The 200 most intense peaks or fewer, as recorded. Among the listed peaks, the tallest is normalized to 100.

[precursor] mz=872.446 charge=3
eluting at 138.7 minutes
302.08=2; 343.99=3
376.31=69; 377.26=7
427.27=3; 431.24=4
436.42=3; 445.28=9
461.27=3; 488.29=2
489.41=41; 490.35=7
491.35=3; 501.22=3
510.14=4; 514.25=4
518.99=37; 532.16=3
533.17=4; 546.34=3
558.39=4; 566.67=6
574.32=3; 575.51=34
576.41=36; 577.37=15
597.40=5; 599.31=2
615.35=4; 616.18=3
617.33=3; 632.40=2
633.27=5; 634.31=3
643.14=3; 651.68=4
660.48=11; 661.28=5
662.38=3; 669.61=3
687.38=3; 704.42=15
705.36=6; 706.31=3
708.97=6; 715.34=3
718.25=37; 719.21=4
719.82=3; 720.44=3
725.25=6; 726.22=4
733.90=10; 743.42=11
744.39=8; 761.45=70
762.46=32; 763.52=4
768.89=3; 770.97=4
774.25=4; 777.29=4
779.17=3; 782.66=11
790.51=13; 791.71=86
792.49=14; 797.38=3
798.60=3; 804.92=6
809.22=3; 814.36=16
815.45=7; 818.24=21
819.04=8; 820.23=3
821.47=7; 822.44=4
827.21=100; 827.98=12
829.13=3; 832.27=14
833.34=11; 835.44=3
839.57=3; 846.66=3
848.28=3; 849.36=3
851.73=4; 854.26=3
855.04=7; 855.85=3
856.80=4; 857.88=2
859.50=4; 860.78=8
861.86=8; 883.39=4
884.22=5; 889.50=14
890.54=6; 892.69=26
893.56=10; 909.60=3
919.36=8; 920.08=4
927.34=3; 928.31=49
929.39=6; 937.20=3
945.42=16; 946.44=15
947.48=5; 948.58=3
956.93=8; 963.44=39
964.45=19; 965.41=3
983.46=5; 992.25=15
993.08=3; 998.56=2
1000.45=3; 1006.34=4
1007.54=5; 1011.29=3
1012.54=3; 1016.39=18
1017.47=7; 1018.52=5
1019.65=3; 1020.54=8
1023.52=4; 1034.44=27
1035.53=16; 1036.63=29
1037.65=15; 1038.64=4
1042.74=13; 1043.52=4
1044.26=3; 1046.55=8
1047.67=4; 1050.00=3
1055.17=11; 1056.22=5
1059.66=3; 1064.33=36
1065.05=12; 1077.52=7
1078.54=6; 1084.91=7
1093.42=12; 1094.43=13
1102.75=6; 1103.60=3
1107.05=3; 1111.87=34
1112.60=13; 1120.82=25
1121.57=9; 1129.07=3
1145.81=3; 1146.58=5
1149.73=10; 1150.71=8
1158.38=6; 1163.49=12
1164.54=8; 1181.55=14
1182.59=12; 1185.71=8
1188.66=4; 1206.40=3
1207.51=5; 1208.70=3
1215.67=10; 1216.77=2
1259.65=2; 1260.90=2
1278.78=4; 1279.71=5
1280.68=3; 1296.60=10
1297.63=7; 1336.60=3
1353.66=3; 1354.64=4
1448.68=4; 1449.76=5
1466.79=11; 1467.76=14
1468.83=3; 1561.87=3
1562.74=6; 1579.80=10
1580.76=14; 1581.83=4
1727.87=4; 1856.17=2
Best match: SVDETTQAMAFDGIIFQGQSLK[TMT6plex]
Confidence: 99%
Molecular formula: C112[13C]4H184N27[15N]O38S; Calculated mass: 2614.3152 Da; Explained intensity: 63%; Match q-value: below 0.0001; Taxon: Homo sapiens; Measured neutral mass: 2614.316 Da
Assigned peaks:
* 302.08 = b3
* 376.31 = y1
* 377.26 = y1 13C
* 431.24 = b4
* 445.28 = y6^2
* 489.41 = y2
* 490.35 = y2 13C
* 514.25 = b5-18
* 518.99 = y7^2
* 532.16 = b5
* 558.39 = y3-18
* 575.51 = y8^2
* 576.41 = y3
* 577.37 = y3 13C
* 633.27 = b6
* 660.48 = y10^2
* 704.42 = y4
* 705.36 = y4 13C
* 718.25 = y11^2
* 733.90 = b14^2
* 743.42 = b7-18 or y5-18
* 761.45 = y5 or b7
* 782.66 = y12-18^2
* 790.51 = b15^2
* 791.71 = y12^2
* 814.36 = b8-18
* 827.21 = y13^2
* 832.27 = b8
* 889.50 = y6
* 890.54 = y6 13C
* 892.69 = y14^2
* 928.31 = y15^2 or b17^2
* 945.42 = b9-18
* 956.93 = b18^2
* 963.44 = b9
* 964.45 = b9 13C
* 992.25 = y16^2
* 1016.39 = b10-18
* 1020.54 = b19^2
* 1034.44 = b10
* 1035.53 = b10 13C
* 1036.63 = y7
* 1037.65 = y7 13C
* 1042.74 = y17^2
* 1055.17 = b20-18^2
* 1064.33 = b20^2
* 1093.42 = y18^2
* 1111.87 = b21-18^2
* 1120.82 = b21^2
* 1149.73 = y8
* 1150.71 = y8 13C
* 1163.49 = b11-18
* 1181.55 = b11
* 1182.59 = b11 13C
* 1296.60 = b12
* 1297.63 = b12 13C
* 1353.66 = b13
* 1466.79 = b14
* 1579.80 = b15

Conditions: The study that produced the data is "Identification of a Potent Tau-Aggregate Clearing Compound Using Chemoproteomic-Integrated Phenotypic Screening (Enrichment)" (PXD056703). Sample species: Homo sapiens. Protein digestion was performed with trypsin. Peptides were fragmented with CID and the spectra were recorded on Orbitrap Fusion Lumos. Fragment m/z values are accurate only to about 0.5.